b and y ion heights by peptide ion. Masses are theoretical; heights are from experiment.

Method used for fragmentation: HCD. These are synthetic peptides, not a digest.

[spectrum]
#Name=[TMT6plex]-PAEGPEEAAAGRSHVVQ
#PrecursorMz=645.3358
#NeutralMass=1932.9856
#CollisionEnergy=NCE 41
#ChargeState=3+
147.076,679 (y1)
246.145,180 (y2)
391.717,20 (y7^2+)
398.260,210 (b2)
427.236,20 (y8^2+)
482.272,30 (y4)
527.303,470 (b3)
584.324,999 (b4)
681.377,20 (b5)
683.352,90 (b12^2+)
704.352,20 (y14^2+)
725.405,20 (y6)
726.868,180 (b13^2+)
782.427,320 (y7)
795.397,619 (b14^2+)
810.419,430 (b6)
844.931,110 (b15^2+)
853.464,180 (y8)
924.501,140 (y9)
939.462,210 (b7)
995.538,90 (y10)
1010.499,60 (b8)
1081.536,20 (b9)
1124.581,30 (y11)
1253.623,20 (y12)

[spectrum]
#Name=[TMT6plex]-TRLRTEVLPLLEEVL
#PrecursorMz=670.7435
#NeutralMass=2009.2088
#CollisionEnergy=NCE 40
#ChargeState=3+
132.102,110 (y1)
231.170,120 (y2)
487.319,20 (b2)
493.801,130 (b6^2+)
543.335,110 (b7^2+)
599.877,450 (b8^2+)
648.404,260 (b9^2+)
704.945,999 (b10^2+)
761.488,370 (b11^2+)
826.009,579 (b12^2+)
890.530,230 (b13^2+)

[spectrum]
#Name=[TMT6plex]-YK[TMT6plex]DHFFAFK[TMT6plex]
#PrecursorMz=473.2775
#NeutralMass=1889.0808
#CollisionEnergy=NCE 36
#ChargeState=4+
262.176,20 (y2^2+)
334.864,120 (b4^3+)
375.749,20 (b2^2+)
376.276,250 (y1)
383.887,30 (b5^3+)
433.263,999 (b3^2+)
501.792,899 (b4^2+)
523.344,320 (y2)
575.326,130 (b5^2+)
594.381,330 (y3)
648.861,30 (b6^2+)
684.379,10 (b7^2+)
741.450,120 (y4)
865.518,20 (b3)

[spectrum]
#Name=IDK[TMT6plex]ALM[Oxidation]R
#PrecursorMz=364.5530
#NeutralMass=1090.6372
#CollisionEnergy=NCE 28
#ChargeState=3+
175.119,363 (y1)
229.118,303 (b2)
293.692,182 (b3^2+)
322.154,182 (y2)
432.270,575 (y5^2+)
435.238,242 (y3)
489.784,999 (y6^2+)
506.276,242 (y4)
586.376,91 (b3)
657.413,151 (b4)

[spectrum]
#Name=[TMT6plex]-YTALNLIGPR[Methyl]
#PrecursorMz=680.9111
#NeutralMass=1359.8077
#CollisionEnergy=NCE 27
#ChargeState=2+
189.135,110 (y1)
286.187,100 (y2)
343.209,310 (y3)
393.234,999 (b1)
456.293,110 (y4)
494.281,310 (b2)
565.318,210 (b3)
569.377,70 (y5)
678.402,260 (b4)
683.420,210 (y6)
792.445,360 (b5)
796.504,160 (y7)
867.541,260 (y8)
905.529,649 (b6)
968.589,759 (y9)
1018.613,719 (b7)
1075.635,370 (b8)

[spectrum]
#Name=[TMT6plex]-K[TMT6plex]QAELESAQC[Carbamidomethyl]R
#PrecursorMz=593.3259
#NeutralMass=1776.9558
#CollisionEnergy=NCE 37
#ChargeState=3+
175.119,569 (y1)
294.218,220 (b1^2+)
335.150,90 (y2)
358.247,250 (b2^2+)
393.766,360 (b3^2+)
458.287,999 (b4^2+)
514.829,340 (b5^2+)
534.245,60 (y4)
579.350,739 (b6^2+)
587.428,100 (b1)
621.277,549 (y5)
622.866,669 (b7^2+)
658.385,310 (b8^2+)
722.414,290 (b9^2+)
750.320,350 (y6)
863.404,360 (y7)
992.447,220 (y8)
1063.484,230 (y9)
1191.542,160 (y10)

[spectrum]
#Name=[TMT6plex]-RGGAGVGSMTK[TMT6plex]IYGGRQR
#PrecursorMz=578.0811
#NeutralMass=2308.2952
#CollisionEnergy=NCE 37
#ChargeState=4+
175.119,749 (y1)
487.618,500 (b11^3+)
525.313,500 (b12^3+)
528.294,500 (y12^3+)
573.322,250 (y5)
654.391,250 (y9^2+)
712.402,999 (b17^3+)
791.938,500 (y12^2+)

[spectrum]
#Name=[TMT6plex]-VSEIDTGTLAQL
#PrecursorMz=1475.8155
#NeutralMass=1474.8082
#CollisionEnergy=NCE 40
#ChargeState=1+
329.239,719 (b1)
416.271,569 (b2)
545.313,999 (b3)
658.397,90 (b4)
773.424,529 (b5)
874.472,60 (b6)
931.509,130 (y9)

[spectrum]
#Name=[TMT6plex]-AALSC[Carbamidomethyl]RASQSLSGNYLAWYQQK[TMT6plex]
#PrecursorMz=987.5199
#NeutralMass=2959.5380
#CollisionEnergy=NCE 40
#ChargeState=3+
301.207,310 (b1)
372.244,250 (b2)
376.276,999 (y1)
485.328,140 (b3)
504.334,420 (y2)
631.330,110 (b10^2+)
632.393,350 (y3)
687.872,100 (b11^2+)
731.388,100 (b12^2+)
759.898,200 (b13^2+)
795.456,589 (y4)
816.920,879 (b14^2+)
898.452,559 (b15^2+)
954.994,270 (b16^2+)
990.512,300 (b17^2+)
1052.573,230 (y6)
1165.657,120 (y7)

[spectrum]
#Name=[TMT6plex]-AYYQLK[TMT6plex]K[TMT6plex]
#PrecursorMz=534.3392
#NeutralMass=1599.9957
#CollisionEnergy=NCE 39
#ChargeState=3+
301.207,689 (b1)
376.276,999 (y1)
423.812,210 (y3^2+)
464.271,420 (b2)
487.842,180 (y4^2+)
569.373,480 (y5^2+)
613.371,270 (b6^2+)
627.334,160 (b3)
650.905,669 (y6^2+)
733.534,150 (y2)
755.393,420 (b4)
868.477,200 (b5)